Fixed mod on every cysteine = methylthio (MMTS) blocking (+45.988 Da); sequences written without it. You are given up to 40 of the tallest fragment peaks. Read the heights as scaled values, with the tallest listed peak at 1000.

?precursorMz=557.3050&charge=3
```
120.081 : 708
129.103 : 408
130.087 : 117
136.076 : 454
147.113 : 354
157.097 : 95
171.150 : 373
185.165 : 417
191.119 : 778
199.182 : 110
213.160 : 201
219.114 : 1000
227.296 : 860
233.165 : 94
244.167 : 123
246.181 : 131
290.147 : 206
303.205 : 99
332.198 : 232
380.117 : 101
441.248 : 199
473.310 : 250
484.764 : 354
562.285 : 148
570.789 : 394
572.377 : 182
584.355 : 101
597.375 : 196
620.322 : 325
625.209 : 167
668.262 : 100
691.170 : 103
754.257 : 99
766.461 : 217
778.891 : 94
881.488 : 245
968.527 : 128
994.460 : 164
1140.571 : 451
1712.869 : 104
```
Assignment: AFIVVGDSN[+0.9840]GHVGLGVK [0.90]
Calculated mass: 1668.8835 Da
Error: +5.8 ppm
Intensity explained: 67%
Order taken from the database: A1-F2, G6-D7, G10-H11, G13-L14
Annotation: 147.113 (y1 +K); 246.181 (y2 +V); 303.205 (y3 +G); 473.310 (y5 +GL); 572.377 (y6 +V); 766.461 (y8 +GH); 881.488 (y9 +N[+0.9840]); 441.248 (y9^2); 968.527 (y10 +S); 484.764 (y10^2); 1140.571 (y12 +GD); 570.789 (y12^2); 620.322 (y13^2 +V); 219.114 (b2 +AF); 332.198 (b3 +I); 129.103 (y1-H2O); 130.087 (y1-NH3); 191.119 (a2); 157.097 (int VG); 185.165 (int IV-CO); 213.160 (int IV); 120.081 (immonium F)

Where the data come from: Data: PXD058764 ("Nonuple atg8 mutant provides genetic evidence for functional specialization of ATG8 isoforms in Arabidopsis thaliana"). The sample comes from Arabidopsis thaliana. Conditions of this sample: strain: Col-0; material: seedlings, 7-day-old; extract: streptavidin pull-down of biotinylated proteins, on-bead trypsin digest. Digest: trypsin. Fragmentation by HCD; spectra measured on Orbitrap Exploris 480.